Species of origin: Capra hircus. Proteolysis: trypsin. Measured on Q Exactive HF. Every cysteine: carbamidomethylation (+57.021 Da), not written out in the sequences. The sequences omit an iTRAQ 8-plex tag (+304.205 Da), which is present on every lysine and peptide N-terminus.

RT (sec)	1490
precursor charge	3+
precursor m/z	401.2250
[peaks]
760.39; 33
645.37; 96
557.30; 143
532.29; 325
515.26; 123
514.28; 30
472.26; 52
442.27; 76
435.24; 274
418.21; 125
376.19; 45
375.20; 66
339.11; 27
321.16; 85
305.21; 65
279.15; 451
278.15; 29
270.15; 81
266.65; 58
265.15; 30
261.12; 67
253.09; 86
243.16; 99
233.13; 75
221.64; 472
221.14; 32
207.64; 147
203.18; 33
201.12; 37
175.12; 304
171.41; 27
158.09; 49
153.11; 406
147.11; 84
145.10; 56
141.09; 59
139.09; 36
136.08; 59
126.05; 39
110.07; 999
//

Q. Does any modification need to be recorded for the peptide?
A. No modifications to list.

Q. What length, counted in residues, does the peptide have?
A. Number of residues: 7.

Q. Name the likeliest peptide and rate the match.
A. HDLPPYR
ID confidence: 0.98

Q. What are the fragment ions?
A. 110.07 -> imm(H), 136.08 -> imm(Y), 158.09 -> y1-NH3, 175.12 -> y1, 221.64 -> b1^2+, 233.13 -> internal PY-CO, 261.12 -> internal PY, 266.65 -> y4^2+, 270.15 -> b2-H2O^2+, 279.15 -> b2^2+, 321.16 -> y2-NH3, 418.21 -> y3-NH3, 435.24 -> y3, 442.27 -> b1, 514.28 -> b6^2+, 515.26 -> y4-NH3, 532.29 -> y4, 557.30 -> b2, 645.37 -> y5, 760.39 -> y6

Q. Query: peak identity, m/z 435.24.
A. For m/z 435.24, the assignment is y3: the last 3 residues (PYR), charge 1+.

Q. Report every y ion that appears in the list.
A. y1, y3, y4, y5 and y6.

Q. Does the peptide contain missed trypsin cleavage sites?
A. Zero.

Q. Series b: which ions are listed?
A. b1, b2 and b6.